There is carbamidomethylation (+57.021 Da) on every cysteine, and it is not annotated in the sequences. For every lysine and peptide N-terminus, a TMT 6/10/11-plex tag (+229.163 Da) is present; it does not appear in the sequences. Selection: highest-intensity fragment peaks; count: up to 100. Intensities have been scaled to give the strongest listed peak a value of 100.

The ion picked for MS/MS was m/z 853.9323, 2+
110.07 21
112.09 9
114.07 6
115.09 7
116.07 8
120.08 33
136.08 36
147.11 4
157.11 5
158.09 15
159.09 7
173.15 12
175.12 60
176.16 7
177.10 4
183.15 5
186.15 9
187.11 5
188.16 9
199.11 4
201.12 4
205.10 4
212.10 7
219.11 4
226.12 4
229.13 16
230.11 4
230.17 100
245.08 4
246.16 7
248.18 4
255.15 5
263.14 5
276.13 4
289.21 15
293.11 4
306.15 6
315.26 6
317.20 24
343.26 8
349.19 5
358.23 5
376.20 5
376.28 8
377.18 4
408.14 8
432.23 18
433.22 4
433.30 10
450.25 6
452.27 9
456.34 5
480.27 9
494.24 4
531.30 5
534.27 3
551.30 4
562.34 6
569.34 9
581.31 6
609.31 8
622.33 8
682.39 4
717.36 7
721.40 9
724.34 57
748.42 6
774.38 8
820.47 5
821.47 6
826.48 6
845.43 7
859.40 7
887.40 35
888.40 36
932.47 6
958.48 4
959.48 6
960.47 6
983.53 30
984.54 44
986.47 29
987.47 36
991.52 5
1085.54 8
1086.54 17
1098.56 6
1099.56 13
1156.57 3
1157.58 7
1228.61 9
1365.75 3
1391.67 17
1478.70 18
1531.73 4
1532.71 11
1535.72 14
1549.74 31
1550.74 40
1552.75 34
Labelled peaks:
175.12	y1
246.16	y2
450.25	y4
551.30	y5
622.33	y6
721.40	y7
820.47	y8
983.53	y9
1098.56	y10
317.20	b1
480.27	b2
609.31	b3
724.34	b4
887.40	b5
986.47	b6
1085.54	b7
1156.57	b8
157.11	y1-H2O
158.09	y1-NH3
229.13	y2-NH3
376.20	y3-NH3
433.22	y4-NH3
534.27	y5-NH3
289.21	a1
452.27	a2
581.31	a3
859.40	a5
958.48	a6
212.10	internal-ATG-H2O
230.11	internal-ATG
276.13	internal-GFA
306.15	internal-TGF
377.18	internal-ATGF
408.14	internal-YED
112.09	immonium R-NH3
120.08	immonium F
136.08	immonium Y
230.17	tag ion
888.40	b5 M+1
987.47	b6 M+1
ID: SYEDYVVATGFAR
Probability correct: 99%
Lower-ranked matches: none close
Calculated mass: 1705.8514 Da
Precursor mass error: -0.8 ppm
Explained intensity: 55%
Cleavages seen: 11 of 12
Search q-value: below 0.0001
Source protein: Proteasome subunit beta type-4 (Prosbeta7, Q9VNA5)
Organism: Drosophila melanogaster

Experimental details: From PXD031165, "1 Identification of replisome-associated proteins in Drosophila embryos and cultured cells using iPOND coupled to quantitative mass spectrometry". Sample species: Drosophila melanogaster. The proteins underwent trypsin digestion. Fragmentation by HCD.